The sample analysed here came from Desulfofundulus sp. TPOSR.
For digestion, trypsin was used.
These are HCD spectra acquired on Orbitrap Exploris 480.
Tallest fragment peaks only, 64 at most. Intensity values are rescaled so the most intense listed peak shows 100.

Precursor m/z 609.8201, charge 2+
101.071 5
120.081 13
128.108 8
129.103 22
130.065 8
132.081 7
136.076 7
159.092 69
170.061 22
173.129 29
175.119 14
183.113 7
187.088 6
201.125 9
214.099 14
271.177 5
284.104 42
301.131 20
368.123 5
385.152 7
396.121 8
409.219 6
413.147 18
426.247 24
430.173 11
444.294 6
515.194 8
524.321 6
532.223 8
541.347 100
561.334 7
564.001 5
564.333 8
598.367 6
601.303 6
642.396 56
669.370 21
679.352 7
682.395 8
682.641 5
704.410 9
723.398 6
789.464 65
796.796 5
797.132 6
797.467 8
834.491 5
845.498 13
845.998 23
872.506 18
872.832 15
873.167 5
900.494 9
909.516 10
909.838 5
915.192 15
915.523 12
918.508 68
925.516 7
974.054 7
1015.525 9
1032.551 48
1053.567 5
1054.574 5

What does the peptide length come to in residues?
10 amino acid residues.

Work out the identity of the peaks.
  175.119 y1
  444.294 y4
  541.347 y5
  271.177 y5++
  642.396 y6
  789.464 y7
  918.508 y8
  1032.551 y9
  301.131 b2
  430.173 b3
  524.321 y5-NH3
  900.494 y8-H2O
  1015.525 y9-NH3
  284.104 b2-NH3
  413.147 b3-NH3
  601.303 precursor-NH3++
  120.081 Imm-F
  159.092 Imm-W

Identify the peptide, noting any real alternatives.
WNEFTPGLVR
How sure: 99%

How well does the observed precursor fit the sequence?
Calculated m/z 609.8169 implies an error of +5.2 ppm.

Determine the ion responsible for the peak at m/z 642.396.
The annotation at m/z 642.396 is y6, which stands for the last 6 residues (TPGLVR), charge 1+.

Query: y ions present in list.
y1, y4, y5, y6, y7, y8 and y9.

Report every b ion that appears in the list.
b2 and b3.